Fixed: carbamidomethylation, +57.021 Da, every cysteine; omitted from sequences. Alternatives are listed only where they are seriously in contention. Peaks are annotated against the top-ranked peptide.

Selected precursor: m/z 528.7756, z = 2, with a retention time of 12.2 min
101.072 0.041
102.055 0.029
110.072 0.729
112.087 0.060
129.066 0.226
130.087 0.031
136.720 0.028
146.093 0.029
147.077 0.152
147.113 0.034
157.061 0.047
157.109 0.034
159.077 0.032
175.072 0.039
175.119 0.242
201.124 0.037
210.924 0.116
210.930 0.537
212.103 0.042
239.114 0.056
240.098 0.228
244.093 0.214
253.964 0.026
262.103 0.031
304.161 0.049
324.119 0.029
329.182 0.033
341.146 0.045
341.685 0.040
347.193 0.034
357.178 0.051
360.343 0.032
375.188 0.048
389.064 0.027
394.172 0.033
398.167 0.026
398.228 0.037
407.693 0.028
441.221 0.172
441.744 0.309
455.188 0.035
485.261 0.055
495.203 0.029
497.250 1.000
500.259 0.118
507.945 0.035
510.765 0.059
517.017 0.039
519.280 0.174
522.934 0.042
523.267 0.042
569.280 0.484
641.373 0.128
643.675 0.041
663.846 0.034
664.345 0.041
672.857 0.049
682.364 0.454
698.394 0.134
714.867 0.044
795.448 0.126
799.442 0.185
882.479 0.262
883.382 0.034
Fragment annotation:
y1 +R 175.119
y2 +E 304.161
y3 +H 441.221
y4 +Q 569.280
y5 +I 682.364
y5^2 341.685
y6 +L 795.448
y6^2 398.228
y7 +S 882.479
y7^2 441.744
y8^2 +S 485.261
b2 +SS 175.072
b3 +S 262.103
b4 +L 375.188
y1-H2O 157.109
b2-H2O 157.061
b3-H2O 244.093
b4-H2O 357.178
a2 147.077
a4 347.193
int. SL 201.124
imm. Q 101.072
imm. E 102.055
imm. H 110.072
imm. R-NH3 112.087
Likeliest peptide: SSSLIQHER - likely; else SSSLIQHQ[Deamidated]R - unlikely
Neutral mass: 1055.537 Da

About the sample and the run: The specimen is from Homo sapiens. Experimental condition: strain: U2OS; material: cells; method: Q Exactive HF; fraction: F2. Peptides were produced with trypsin as the protease. Dissociation method: HCD.